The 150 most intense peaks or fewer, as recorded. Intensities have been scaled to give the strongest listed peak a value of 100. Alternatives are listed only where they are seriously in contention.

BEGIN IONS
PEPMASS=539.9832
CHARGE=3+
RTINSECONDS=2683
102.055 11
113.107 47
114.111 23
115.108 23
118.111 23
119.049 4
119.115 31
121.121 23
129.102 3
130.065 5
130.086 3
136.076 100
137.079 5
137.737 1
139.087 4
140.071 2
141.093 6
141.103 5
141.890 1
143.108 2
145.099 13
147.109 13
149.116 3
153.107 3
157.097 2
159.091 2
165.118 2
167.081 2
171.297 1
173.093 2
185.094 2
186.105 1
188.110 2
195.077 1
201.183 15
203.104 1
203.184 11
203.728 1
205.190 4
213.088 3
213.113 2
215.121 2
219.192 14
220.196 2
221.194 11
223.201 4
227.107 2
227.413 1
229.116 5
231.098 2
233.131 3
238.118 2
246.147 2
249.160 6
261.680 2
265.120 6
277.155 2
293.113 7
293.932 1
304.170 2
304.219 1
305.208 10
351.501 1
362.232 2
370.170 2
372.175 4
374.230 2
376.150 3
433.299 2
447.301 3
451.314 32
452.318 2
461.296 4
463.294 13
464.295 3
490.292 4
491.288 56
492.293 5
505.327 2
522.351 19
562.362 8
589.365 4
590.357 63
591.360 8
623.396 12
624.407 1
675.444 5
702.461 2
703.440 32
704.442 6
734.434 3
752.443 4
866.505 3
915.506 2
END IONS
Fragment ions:
102.055 → immonium E
113.107 → reporter ion
114.111 → reporter ion
115.108 → reporter ion
118.111 → reporter ion
119.115 → reporter ion
121.121 → reporter ion
136.076 → immonium Y
137.079 → immonium Y M+1
159.091 → immonium W
231.098 → internal ET
249.160 → internal LY-CO
261.680 → y2++
277.155 → internal LY
293.113 → internal YE
305.208 → tag ion
451.314 → y1
452.318 → y1 M+1
463.294 → a1
464.295 → a1 M+1
491.288 → b1
492.293 → b1 M+1
505.327 → y2-NH3
522.351 → y2
562.362 → a2
590.357 → b2
591.360 → b2 M+1
623.396 → y3
675.444 → a3
703.440 → b3
704.442 → b3 M+1
734.434 → y4-H2O
752.443 → y4
866.505 → b4
915.506 → y5
Peptide: (itraq8)-WVLYETAK(itraq8)
Certainty: very strong, 99%
PTMs: an iTRAQ 8-plex tag on the N-terminus and an iTRAQ 8-plex tag on K8
Molecular formula: C63[13C]14H120N16[15N]2O19
Calculated mass: 1616.9388 Da
Precursor error: -6.8 ppm
Matched intensity: 73%
Bond coverage: 7 of 7
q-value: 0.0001
From protein: Apolipoprotein F (LOC102189464, A0A452DNE9)
Protein positions: 159-166
Protein's organism: Capra hircus
Neutral mass: 1616.928 Da

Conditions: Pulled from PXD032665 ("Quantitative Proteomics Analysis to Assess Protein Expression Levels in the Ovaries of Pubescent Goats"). Derived from Capra hircus. Recorded for this sample: strain: Anhui white goat; material: ovary; itraq mix: prepubertal and pubertal ovaries. The digest was prepared with trypsin. Acquisition instrument: Q Exactive HF.